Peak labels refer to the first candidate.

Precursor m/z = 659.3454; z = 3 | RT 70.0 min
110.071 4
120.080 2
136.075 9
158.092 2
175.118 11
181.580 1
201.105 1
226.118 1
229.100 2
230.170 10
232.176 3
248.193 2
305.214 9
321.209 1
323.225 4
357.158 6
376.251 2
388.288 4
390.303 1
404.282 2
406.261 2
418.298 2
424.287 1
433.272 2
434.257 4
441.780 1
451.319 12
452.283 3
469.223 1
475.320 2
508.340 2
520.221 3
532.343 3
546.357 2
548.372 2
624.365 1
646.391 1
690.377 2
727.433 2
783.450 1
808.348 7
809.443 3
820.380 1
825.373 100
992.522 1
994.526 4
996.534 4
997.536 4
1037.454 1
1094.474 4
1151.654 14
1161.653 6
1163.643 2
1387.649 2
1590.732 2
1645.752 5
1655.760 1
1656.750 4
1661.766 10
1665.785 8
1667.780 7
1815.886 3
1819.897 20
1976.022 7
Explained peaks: no assignments
Suggested sequence: none found
Observed mass: 1975.014 Da

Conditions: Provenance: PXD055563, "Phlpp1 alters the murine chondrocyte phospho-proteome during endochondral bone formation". Organism: Mus musculus. Digestion: trypsin. Data acquired on Orbitrap Fusion Lumos.